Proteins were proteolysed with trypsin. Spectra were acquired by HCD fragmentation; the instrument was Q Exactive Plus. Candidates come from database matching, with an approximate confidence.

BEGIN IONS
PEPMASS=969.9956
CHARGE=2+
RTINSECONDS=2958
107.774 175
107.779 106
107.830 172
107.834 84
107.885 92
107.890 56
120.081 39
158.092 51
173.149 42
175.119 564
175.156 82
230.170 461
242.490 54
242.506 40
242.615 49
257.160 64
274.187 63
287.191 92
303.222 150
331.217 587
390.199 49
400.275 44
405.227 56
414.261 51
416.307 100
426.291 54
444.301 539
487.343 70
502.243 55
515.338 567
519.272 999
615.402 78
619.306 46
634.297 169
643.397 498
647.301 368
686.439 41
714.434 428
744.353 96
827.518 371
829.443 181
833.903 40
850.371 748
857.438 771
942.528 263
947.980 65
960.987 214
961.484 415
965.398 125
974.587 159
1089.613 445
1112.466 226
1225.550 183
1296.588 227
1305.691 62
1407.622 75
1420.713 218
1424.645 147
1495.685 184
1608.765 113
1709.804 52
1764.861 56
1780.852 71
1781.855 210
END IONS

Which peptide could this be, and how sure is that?
* (tmt)-TLAQALFDSEDNMVR - 0.99

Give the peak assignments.
175.119 is y1, 274.187 is y2, 405.227 is y3, 519.272 is y4, 634.297 is y5, 850.371 is y7, 965.398 is y8, 1112.466 is y9, 1225.550 is y10, 1296.588 is y11, 1424.645 is y12, 1495.685 is y13, 1608.765 is y14, 331.217 is b1, 444.301 is b2, 515.338 is b3, 643.397 is b4, 714.434 is b5, 827.518 is b6, 974.587 is b7, 1089.613 is b8, 1305.691 is b10, 1420.713 is b11, 1764.861 is b14, 158.092 is y1-NH3, 257.160 is y2-NH3, 502.243 is y4-NH3, 1407.622 is y12-NH3, 426.291 is b2-H2O, 303.222 is a1, 416.307 is a2, 487.343 is a3, 615.402 is a4, 686.439 is a5, 960.987 is p-H2O++, 961.484 is p-NH3++, 120.081 is imm. F, 230.170 is tag ion

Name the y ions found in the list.
y1, y2, y3, y4, y5, y7, y8, y9, y10, y11, y12, y13 and y14.